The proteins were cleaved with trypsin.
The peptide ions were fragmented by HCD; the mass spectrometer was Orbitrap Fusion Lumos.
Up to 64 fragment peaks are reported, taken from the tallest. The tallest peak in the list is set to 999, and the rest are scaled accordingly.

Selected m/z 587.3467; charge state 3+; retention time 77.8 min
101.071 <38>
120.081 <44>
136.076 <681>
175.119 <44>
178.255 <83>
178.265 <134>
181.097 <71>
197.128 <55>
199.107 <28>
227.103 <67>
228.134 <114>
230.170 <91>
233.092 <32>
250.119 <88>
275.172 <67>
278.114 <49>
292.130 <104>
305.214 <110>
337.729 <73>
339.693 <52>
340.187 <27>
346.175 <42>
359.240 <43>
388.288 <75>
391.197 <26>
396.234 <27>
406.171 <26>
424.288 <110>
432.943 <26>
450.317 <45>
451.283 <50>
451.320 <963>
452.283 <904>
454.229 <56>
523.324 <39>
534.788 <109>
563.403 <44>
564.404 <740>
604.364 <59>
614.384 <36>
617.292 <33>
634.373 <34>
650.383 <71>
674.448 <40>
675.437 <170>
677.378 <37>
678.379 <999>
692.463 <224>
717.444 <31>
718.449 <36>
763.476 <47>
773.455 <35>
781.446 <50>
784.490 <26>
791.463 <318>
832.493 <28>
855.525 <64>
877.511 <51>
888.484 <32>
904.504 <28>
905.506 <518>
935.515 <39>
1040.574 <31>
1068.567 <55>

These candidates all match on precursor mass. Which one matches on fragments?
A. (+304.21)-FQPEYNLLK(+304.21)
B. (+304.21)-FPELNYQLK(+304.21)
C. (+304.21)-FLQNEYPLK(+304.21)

B, (+304.21)-FPELNYQLK(+304.21). b and y ion matches: 3 for A, 9 for B and 3 for C.

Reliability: near certain
Peak annotations: 101.071: immonium Q | 120.081: immonium F | 136.076: immonium Y | 199.107: internal PE-CO | 227.103: internal PE | 228.134: internal LN | 250.119: internal NY-CO | 278.114: internal NY | 292.130: internal YQ | 305.214: tag ion | 340.187: internal PEL | 391.197: internal LNY | 406.171: internal NYQ | 424.288: a1 | 451.320: y1 | 452.283: b1 | 454.229: internal PELN | 564.404: y2 | 617.292: internal PELNY | 650.383: a3 | 674.448: y3-H2O | 675.437: y3-NH3 | 678.379: b3 | 692.463: y3 | 773.455: b4-H2O | 791.463: b4 | 855.525: y4 | 877.511: a5 | 888.484: b5-NH3 | 905.506: b5 | 1040.574: a6 | 1068.567: b6